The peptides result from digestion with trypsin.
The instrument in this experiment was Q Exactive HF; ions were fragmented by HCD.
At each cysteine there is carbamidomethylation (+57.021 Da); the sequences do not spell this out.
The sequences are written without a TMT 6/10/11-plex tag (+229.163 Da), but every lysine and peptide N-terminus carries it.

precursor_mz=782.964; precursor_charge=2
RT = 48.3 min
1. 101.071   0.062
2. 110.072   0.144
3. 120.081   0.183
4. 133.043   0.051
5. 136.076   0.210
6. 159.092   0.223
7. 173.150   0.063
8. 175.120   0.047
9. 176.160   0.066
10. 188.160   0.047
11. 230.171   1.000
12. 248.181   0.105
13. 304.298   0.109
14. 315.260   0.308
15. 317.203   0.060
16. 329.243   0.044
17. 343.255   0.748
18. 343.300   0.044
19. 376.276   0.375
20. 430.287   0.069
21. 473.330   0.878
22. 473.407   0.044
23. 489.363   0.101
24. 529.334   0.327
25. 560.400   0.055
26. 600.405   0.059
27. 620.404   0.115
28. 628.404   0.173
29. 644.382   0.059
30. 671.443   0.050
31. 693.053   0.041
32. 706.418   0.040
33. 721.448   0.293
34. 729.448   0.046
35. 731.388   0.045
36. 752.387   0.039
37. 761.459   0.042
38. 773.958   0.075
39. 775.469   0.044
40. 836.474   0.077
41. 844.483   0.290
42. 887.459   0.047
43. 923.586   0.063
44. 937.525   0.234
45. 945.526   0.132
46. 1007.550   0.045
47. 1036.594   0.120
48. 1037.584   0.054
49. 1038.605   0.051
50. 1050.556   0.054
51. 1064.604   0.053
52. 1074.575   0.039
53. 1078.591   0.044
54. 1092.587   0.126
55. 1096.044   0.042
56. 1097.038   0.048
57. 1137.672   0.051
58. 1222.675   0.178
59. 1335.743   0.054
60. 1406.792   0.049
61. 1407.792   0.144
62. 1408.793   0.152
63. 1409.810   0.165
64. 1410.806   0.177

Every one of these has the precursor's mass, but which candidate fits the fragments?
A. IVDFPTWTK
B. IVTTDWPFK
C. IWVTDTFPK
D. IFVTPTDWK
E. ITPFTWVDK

Option C: IWVTDTFPK. Matched b and y ion counts: 3 for A, 5 for B, 15 for C, 3 for D and 3 for E.

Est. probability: 99%
Peak identities: 120.081 immonium F, 159.092 immonium W, 230.171 whole tag, 315.260 a1, 343.255 b1, 376.276 y1, 473.330 y2, 529.334 b2, 600.405 a3, 620.404 y3, 628.404 b3, 721.448 y4, 729.448 b4, 773.958 p-H2O++, 836.474 y5, 844.483 b5, 937.525 y6, 945.526 b6, 1036.594 y7, 1064.604 a7, 1074.575 b7-H2O, 1092.587 b7, 1222.675 y8